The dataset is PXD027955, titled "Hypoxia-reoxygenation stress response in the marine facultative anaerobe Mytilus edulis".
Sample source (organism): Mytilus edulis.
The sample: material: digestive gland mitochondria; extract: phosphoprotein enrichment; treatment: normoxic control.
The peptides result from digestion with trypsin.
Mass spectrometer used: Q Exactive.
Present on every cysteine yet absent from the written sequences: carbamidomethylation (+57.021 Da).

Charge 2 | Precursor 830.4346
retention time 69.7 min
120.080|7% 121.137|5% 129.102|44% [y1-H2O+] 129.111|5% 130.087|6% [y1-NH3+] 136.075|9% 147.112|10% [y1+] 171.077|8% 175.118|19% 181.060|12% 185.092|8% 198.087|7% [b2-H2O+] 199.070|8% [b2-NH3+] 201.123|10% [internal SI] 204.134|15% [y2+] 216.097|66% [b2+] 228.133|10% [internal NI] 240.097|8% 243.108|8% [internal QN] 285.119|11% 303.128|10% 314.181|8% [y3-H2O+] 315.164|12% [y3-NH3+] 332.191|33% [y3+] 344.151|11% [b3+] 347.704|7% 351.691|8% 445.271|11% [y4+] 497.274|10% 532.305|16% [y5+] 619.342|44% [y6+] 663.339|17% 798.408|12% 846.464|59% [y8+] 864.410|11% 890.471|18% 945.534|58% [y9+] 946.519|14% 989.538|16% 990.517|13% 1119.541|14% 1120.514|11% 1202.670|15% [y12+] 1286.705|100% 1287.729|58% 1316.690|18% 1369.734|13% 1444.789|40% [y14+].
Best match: SQQNGSIVNISSIQGK - confident, 99%
Mods: none | Molecular formula: C68H118N22O26 | Monoisotopic mass: 1658.8588 Da | Precursor error: -2.5 ppm | Intensity explained: 53% | Bonds covered: 11 of 15 | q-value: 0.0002 | Organism: Mytilus edulis | Order not shown by the fragments: S1-Q2, G5-I7, N9-I10